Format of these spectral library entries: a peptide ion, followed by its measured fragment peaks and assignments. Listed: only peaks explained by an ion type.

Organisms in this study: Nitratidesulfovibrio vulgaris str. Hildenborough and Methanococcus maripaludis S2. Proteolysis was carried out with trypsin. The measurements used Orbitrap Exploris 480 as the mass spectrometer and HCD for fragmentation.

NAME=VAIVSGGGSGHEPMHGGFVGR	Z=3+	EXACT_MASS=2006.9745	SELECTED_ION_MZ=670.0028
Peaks
110.072 / 29 <immonium H>
143.118 / 76 <a(2)>
157.134 / 26 <AI-CO internal>
171.114 / 208 <b(2)>
175.120 / 39 <y(1)>
185.130 / 30 <AI internal>
185.165 / 93 <IV-CO internal>
187.109 / 18 <VS internal>
213.161 / 38 <IV internal>
232.141 / 25 <y(2)>
284.198 / 305 <b(3)>
331.211 / 16 <y(3)>
355.271 / 37 <a(4)>
357.216 / 22 <IVSG internal>
365.196 / 28 <y(7)^2>
371.231 / 23 <AIVS internal>
383.268 / 39 <b(4)>
479.243 / 26 <y(9)^2>
535.305 / 24 <y(5)>
575.605 / 54 <y(18)^3>
592.322 / 113 <y(6)>
612.294 / 49 <y(11)^2>
640.801 / 32 <y(12)^2>
684.319 / 30 <y(13)^2>
712.833 / 52 <y(14)^2>
729.383 / 62 <y(7)>
741.343 / 121 <y(15)^2>
760.848 / 16 <y(16)-H2O^2>
769.853 / 319 <y(16)^2>
804.363 / 86 <y(17)-H2O^2>
813.369 / 1000 <y(17)^2>
853.898 / 40 <y(18)-H2O^2>
854.397 / 45 <y(18)-NH3^2>
862.905 / 498 <y(18)^2>
919.447 / 124 <y(19)^2>
954.967 / 36 <y(20)^2>
957.476 / 412 <y(9)>
1086.518 / 95 <y(10)>
1223.574 / 19 <y(11)>
Match confidence: almost certain

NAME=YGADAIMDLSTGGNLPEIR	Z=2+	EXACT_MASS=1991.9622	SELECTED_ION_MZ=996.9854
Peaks
136.076 / 234 <immonium Y>
175.119 / 175 <y(1)>
221.093 / 124 <b(2)>
244.093 / 105 <GAD internal>
258.109 / 48 <ADA internal>
288.204 / 201 <y(2)>
292.129 / 88 <b(3)>
300.155 / 88 <DAI internal>
315.131 / 239 <GADA internal>
389.148 / 61 <b(4)-H2O>
400.221 / 50 <y(3)-NH3>
407.157 / 328 <b(4)>
431.199 / 50 <DAIM internal>
450.199 / 217 <a(5)>
460.183 / 99 <b(5)-H2O>
478.194 / 410 <b(5)>
497.275 / 60 <y(4)-NH3>
514.300 / 697 <y(4)>
563.283 / 285 <a(6)>
591.282 / 215 <b(6)>
627.388 / 111 <y(5)>
694.327 / 51 <a(7)>
722.320 / 50 <b(7)>
741.424 / 65 <y(6)>
798.452 / 158 <y(7)>
837.348 / 156 <b(8)>
855.471 / 451 <y(8)>
956.519 / 455 <y(9)>
1043.552 / 956 <y(10)>
1156.634 / 475 <y(11)>
1254.631 / 65 <y(12)-NH3>
1271.663 / 620 <y(12)>
1402.707 / 1000 <y(13)>
1515.788 / 197 <y(14)>
1516.789 / 234 <y(14) isotope>
1586.830 / 61 <y(15)>
Match confidence: highly likely

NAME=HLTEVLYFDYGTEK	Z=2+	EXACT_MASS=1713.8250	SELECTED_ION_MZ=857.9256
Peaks
110.071 / 574 <immonium H>
120.081 / 26 <immonium F>
129.102 / 106 <y(1)-H2O>
130.087 / 49 <y(1)-NH3>
136.076 / 71 <immonium Y>
147.113 / 73 <y(1)>
215.139 / 22 <LT internal>
223.156 / 659 <a(2)>
231.097 / 22 <TE internal>
251.151 / 1000 <b(2)>
258.146 / 45 <y(2)-H2O>
276.157 / 61 <y(2)>
330.165 / 36 <TEV internal>
352.198 / 89 <b(3)>
377.202 / 39 <y(3)>
416.214 / 28 <y(4)-H2O>
426.165 / 28 <YFD internal>
434.226 / 131 <y(4)>
443.248 / 45 <LTEV internal>
453.243 / 26 <a(4)>
463.231 / 39 <b(4)-H2O>
481.242 / 143 <b(4)>
552.317 / 64 <a(5)>
579.276 / 31 <y(5)-H2O>
580.310 / 195 <b(5)>
597.289 / 361 <y(5)>
675.379 / 32 <b(6)-H2O>
693.396 / 147 <b(6)>
712.318 / 133 <y(6)>
838.448 / 23 <b(7)-H2O>
848.916 / 132 <precursor-H2O^2>
849.416 / 204 <precursor-NH3^2>
1003.529 / 46 <b(8)>
1022.448 / 217 <y(8)>
1100.540 / 24 <b(9)-H2O>
1118.549 / 103 <b(9)>
1135.534 / 233 <y(9)>
1234.602 / 113 <y(10)>
1346.606 / 19 <y(11)-NH3>
1363.649 / 88 <y(11)>
1446.686 / 71 <y(12)-H2O>
1464.695 / 467 <y(12)>
1577.775 / 84 <y(13)>
Match confidence: almost certain